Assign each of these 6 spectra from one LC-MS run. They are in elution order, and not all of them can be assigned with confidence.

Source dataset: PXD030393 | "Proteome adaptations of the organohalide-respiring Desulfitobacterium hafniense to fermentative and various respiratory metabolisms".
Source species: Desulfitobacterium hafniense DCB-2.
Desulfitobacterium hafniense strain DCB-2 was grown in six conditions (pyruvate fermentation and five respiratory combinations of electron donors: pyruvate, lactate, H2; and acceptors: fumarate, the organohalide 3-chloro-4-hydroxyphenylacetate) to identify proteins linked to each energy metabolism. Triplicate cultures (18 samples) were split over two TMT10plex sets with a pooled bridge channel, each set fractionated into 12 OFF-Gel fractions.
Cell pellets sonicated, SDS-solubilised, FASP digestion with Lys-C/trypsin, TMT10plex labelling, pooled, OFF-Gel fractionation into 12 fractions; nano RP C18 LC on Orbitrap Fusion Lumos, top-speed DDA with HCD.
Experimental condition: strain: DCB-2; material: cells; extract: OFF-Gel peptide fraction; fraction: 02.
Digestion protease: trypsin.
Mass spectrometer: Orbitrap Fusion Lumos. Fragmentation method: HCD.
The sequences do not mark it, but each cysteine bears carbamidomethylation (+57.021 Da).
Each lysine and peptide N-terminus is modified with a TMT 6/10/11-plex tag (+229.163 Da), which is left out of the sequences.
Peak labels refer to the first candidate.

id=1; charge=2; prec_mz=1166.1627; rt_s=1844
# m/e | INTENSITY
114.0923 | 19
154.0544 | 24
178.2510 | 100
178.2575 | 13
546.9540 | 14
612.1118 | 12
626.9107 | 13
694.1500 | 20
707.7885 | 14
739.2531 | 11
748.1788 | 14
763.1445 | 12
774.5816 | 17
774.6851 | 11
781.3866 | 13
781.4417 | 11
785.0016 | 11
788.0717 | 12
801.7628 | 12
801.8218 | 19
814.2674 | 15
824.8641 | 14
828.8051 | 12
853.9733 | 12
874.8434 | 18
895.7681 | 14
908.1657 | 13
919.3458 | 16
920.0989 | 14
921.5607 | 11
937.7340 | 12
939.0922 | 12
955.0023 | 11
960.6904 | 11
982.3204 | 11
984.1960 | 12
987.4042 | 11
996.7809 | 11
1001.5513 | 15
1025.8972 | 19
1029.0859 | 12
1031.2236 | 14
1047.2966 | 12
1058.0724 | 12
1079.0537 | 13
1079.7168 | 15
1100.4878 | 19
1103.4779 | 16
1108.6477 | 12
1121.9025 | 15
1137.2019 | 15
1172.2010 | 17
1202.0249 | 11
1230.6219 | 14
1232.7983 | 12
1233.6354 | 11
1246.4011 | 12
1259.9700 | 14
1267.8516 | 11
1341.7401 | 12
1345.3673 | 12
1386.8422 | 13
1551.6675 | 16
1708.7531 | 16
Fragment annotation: none made
Rank 1: no reliable match
Neutral mass: 2330.311 Da

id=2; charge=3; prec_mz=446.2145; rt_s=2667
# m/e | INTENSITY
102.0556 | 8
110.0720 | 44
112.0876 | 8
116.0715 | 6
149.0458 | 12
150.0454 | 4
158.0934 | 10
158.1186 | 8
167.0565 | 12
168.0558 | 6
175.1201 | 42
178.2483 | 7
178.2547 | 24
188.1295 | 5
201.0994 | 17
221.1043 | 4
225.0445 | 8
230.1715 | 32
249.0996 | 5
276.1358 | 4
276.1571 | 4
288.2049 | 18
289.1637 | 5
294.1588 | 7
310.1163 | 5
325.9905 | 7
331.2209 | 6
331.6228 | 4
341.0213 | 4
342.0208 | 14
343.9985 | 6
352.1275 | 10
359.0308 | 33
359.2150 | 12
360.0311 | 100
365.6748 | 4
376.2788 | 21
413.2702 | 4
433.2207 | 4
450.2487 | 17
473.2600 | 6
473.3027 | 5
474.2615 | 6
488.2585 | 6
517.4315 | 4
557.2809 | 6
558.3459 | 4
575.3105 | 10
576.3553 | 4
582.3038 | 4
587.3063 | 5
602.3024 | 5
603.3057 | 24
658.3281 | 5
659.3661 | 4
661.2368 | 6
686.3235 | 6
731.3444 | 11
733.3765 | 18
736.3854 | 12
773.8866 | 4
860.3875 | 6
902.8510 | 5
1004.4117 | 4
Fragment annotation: none made
Rank 1: unassigned
Neutral mass: 1335.622 Da

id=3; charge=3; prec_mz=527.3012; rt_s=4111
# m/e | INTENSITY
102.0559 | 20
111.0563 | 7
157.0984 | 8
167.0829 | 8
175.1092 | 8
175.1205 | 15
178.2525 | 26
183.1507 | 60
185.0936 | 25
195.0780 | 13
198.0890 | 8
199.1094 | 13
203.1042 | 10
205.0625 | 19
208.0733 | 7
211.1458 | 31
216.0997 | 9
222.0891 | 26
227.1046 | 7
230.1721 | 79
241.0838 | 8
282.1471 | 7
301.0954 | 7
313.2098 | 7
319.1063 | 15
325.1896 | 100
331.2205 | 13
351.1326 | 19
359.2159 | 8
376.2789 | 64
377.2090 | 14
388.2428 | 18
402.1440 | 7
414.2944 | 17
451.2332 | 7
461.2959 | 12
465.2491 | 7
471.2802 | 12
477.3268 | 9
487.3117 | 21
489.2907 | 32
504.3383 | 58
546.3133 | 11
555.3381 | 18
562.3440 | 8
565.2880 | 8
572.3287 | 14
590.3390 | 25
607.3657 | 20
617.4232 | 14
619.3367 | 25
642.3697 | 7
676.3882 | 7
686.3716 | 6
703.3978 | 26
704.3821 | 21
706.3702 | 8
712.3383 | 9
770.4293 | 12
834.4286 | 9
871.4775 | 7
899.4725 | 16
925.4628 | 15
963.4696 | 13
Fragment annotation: 102.0559 -> imm(E) | 230.1721 -> tag ion | 376.2789 -> y1 | 377.2090 -> b1 | 487.3117 -> y2-NH3 | 504.3383 -> y2 | 555.3381 -> b3-CH4SO | 617.4232 -> y3 | 619.3367 -> b3 | 642.3697 -> b4-CH4SO | 706.3702 -> b4 | 770.4293 -> b5-CH4SO | 834.4286 -> b5 | 899.4725 -> b6-CH4SO | 963.4696 -> b6
Rank 1: M[Oxidation]LESQEIQK 95%
Theoretical neutral mass: 1578.8693 Da | Cleavages seen: 7 of 8 | Neutral mass: 1578.882 Da

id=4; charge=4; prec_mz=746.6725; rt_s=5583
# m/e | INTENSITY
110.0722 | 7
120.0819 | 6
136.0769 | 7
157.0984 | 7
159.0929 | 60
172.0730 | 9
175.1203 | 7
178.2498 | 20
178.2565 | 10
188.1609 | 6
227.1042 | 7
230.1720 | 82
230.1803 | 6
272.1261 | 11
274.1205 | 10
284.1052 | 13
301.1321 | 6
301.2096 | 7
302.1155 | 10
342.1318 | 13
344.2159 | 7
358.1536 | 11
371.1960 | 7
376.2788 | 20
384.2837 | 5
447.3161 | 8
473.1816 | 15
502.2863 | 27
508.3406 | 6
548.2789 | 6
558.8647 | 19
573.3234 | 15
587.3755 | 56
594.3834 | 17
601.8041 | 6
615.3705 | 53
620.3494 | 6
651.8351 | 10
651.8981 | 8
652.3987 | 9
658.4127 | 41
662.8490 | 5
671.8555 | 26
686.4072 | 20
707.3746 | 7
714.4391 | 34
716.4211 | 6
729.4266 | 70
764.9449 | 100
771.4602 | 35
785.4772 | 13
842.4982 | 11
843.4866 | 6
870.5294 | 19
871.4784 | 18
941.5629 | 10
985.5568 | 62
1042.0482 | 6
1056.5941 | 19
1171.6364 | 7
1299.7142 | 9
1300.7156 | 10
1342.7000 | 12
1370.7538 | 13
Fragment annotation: none made
Rank 1: no confident match
Neutral mass: 2982.661 Da

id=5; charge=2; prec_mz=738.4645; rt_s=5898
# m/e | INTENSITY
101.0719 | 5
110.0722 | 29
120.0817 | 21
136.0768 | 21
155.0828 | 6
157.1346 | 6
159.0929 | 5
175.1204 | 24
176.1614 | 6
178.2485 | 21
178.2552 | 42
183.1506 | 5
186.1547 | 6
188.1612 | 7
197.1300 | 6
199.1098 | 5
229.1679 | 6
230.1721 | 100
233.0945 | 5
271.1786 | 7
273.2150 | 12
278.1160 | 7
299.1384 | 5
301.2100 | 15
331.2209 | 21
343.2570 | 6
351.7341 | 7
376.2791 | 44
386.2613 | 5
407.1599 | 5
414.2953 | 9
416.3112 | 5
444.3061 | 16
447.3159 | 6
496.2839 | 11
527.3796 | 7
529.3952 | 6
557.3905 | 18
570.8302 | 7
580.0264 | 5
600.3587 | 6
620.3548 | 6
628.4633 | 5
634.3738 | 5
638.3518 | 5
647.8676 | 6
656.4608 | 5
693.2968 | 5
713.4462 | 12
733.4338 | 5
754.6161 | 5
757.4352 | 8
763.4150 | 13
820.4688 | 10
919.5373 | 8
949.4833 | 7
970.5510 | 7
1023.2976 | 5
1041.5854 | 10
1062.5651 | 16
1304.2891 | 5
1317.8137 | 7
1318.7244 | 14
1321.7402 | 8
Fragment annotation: 230.1721 -> tag ion | 331.2209 -> b1 | 376.2791 -> y1 | 416.3112 -> a2 | 444.3061 -> b2 | 529.3952 -> a3 | 557.3905 -> b3 | 620.3548 -> y3 | 628.4633 -> a4 | 656.4608 -> b4 | 733.4338 -> y4 | 820.4688 -> y5 | 919.5373 -> y6
Rank 1: TILVSLEDK 95%
Theoretical neutral mass: 1474.9012 Da | Cleavages seen: 7 of 8 | Neutral mass: 1474.914 Da

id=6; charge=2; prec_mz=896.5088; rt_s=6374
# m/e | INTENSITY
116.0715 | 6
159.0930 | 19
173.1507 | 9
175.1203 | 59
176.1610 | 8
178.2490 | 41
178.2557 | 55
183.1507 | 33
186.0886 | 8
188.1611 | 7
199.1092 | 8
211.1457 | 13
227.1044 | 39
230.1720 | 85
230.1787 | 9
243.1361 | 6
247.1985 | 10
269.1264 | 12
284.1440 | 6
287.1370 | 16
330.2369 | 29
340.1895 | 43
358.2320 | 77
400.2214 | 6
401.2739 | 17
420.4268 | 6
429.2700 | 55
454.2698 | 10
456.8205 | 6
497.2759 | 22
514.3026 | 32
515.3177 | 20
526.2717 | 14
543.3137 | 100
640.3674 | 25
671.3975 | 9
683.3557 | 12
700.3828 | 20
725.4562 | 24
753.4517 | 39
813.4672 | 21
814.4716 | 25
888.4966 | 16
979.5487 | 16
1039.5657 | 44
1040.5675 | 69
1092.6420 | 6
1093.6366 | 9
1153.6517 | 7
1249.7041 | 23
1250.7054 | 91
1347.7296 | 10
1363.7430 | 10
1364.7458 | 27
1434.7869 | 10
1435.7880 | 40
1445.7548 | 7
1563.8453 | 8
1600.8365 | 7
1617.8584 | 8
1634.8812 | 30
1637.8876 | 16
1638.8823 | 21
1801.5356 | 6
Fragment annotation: none made
Rank 1: no confident match
Neutral mass: 1791.003 Da